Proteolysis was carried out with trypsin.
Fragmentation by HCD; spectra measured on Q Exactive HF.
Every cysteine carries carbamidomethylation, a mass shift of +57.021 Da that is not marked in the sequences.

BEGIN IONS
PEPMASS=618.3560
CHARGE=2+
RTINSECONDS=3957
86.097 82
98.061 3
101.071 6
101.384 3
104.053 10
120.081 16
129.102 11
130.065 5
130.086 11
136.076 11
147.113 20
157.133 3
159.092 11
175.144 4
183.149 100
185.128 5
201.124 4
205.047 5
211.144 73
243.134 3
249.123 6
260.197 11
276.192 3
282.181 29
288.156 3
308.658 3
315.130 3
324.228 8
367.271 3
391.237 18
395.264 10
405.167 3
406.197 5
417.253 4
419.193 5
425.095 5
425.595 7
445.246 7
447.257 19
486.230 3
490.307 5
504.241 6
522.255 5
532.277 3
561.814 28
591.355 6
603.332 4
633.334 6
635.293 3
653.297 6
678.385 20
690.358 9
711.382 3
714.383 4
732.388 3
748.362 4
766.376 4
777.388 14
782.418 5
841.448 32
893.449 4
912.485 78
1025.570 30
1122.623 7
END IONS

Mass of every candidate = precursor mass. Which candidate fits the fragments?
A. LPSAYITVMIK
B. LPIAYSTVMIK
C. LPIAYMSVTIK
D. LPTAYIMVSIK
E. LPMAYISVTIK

B, sequence LPIAYSTVMIK. Count the b and y ions that match: 10 for A, 14 for B, 11 for C, 6 for D and 6 for E.

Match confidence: secure
Identified fragments: 86.097 -> imm(L/I) | 104.053 -> imm(M) | 129.102 -> y1-H2O | 130.086 -> y1-NH3 | 136.076 -> imm(Y) | 147.113 -> y1 | 157.133 -> internal-IA-CO | 183.149 -> a2 | 185.128 -> internal-IA | 201.124 -> internal-TV | 211.144 -> b2 | 260.197 -> y2 | 282.181 -> internal-PIA | 288.156 -> internal-STV | 324.228 -> b3 | 367.271 -> a4 | 391.237 -> y3 | 395.264 -> b4 | 419.193 -> internal-STVM | 445.246 -> internal-PIAY | 490.307 -> y4 | 532.277 -> internal-PIAYS | 561.814 -> y10++ | 591.355 -> y5 | 678.385 -> y6 | 841.448 -> y7 | 912.485 -> y8 | 1025.570 -> y9 | 1122.623 -> y10